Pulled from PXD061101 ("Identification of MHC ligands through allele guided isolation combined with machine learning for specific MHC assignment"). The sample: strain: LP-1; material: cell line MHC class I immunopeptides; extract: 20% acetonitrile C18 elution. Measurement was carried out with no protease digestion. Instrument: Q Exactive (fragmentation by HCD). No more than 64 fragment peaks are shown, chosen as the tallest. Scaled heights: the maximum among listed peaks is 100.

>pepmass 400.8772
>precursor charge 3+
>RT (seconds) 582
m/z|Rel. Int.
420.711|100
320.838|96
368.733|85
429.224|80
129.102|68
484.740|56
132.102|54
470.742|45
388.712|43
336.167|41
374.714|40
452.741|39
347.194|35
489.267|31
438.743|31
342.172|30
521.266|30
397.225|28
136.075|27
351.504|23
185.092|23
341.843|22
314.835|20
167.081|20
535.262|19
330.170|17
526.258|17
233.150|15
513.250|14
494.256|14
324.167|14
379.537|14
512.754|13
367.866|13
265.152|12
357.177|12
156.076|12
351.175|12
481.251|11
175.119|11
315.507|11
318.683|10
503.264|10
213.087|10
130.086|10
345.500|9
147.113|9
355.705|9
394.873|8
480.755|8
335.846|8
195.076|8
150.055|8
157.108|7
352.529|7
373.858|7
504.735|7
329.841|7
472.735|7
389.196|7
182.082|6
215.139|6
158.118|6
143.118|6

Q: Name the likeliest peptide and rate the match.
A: RPRPEGM(ox)QTL - 99%

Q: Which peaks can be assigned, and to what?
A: b7++ at 420.711; b8++ at 484.740; y1 at 132.102; b6++ at 347.194; b9++ at 535.262; b9-H2O++ at 526.258; y2 at 233.150; b5++ at 318.683; precursor-H2O+++ at 394.873; y2-H2O at 215.139

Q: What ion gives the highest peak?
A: It is b7++ at m/z 420.711: the first 7 residues (RPRPEGM), charge 2+.